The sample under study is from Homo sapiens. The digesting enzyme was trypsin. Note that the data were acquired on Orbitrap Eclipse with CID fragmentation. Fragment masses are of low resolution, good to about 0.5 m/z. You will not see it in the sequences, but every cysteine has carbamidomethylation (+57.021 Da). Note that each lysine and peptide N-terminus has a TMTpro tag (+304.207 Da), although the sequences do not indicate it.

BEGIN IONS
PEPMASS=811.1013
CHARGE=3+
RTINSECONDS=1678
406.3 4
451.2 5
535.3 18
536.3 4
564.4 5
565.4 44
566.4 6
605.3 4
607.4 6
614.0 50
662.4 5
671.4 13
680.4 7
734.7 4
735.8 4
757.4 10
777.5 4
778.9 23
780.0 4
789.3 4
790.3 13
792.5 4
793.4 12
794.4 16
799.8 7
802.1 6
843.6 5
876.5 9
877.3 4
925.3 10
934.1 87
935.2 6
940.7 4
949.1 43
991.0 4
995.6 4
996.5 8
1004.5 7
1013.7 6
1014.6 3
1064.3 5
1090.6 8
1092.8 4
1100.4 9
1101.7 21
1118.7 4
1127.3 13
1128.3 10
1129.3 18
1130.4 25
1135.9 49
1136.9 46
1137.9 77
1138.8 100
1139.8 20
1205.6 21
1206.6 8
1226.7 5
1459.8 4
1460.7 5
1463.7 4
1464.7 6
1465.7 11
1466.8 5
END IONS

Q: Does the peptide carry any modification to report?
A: No modification to report.

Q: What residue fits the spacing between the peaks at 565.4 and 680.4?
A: Delta = 115.0; match: aspartate (D) (residue mass 115.0).

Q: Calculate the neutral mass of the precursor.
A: From (m/z − 1.00728) × 3 we get 2430.282 Da.

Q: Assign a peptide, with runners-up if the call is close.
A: TEPNSQEDKNDGGK
Confidence: 0.99
Other candidates: -

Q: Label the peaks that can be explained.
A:
451.2: y1
565.4: y3
680.4: y4
794.4: y5
1226.7: y6
614.0: y6(2+)
671.4: y7(2+)
843.6: y10(2+)
949.1: y12(2+)
1013.7: y13(2+)
406.3: b1
535.3: b2
1090.6: b7
1205.6: b8
876.5: b10(2+)
934.1: b11(2+)
991.0: b13(2+)
777.5: y5-17
925.3: b11-18(2+) or b11-17(2+)
536.3: b2 M+1
566.4: y3 M+1
1206.6: b8 M+1